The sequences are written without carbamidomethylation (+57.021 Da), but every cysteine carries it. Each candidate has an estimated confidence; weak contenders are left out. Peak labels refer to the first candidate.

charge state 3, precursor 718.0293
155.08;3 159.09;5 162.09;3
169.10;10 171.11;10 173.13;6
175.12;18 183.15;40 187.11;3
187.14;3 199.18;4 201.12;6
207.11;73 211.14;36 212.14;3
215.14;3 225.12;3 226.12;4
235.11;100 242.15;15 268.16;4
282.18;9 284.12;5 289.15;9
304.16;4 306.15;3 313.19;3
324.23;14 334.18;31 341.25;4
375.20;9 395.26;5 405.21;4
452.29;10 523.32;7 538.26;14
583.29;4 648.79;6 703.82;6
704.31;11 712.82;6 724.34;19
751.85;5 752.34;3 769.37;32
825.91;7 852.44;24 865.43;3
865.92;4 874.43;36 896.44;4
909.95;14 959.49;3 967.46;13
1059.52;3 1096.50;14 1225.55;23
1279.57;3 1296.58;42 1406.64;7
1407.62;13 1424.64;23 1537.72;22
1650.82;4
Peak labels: 175.12 is y1; 304.16 is y2; 375.20 is y3; 538.26 is y4; 724.34 is y5; 852.44 is y6; 967.46 is y7; 1096.50 is y8; 1225.55 is y9; 1296.58 is y10; 648.79 is y10 2+; 1424.64 is y11; 712.82 is y11 2+; 1537.72 is y12; 769.37 is y12 2+; 1650.82 is y13; 825.91 is y13 2+; 874.43 is y14 2+; 909.95 is y15 2+; 959.49 is y16 2+; 235.11 is b2; 334.18 is b3; 405.21 is b4; 1279.57 is y10-NH3; 1406.64 is y11-H2O; 1407.62 is y11-NH3; 703.82 is y11-H2O 2+; 704.31 is y11-NH3 2+; 865.43 is y14-H2O 2+; 865.92 is y14-NH3 2+; 207.11 is a2; 169.10 is internal-AP; 171.11 is internal-AV; 183.15 is internal-PI-CO; 211.14 is internal-PI; 242.15 is internal-LQ; 268.16 is internal-VAP; 282.18 is internal-API; 313.19 is internal-LQA; 324.23 is internal-PIL; 395.26 is internal-APIL; 452.29 is internal-PILQ; 523.32 is internal-PILQA; 159.09 is imm. W
Candidate sequences:
1) YAVAPILQAEEDKWYAER | 99%
Share of listed intensity explained: 90% | Backbone bonds with an ion: 16 of 17 | Species: Phaeodactylum tricornutum | Precursor neutral mass: 2151.066 Da | Order not shown by the fragments: Y1-A2

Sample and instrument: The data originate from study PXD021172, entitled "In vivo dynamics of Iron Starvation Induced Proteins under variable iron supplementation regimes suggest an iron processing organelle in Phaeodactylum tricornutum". Sample species: Phaeodactylum tricornutum. Sample conditions: material: cells. Peptides were produced with trypsin as the protease. For these measurements the instrument was Q Exactive Plus.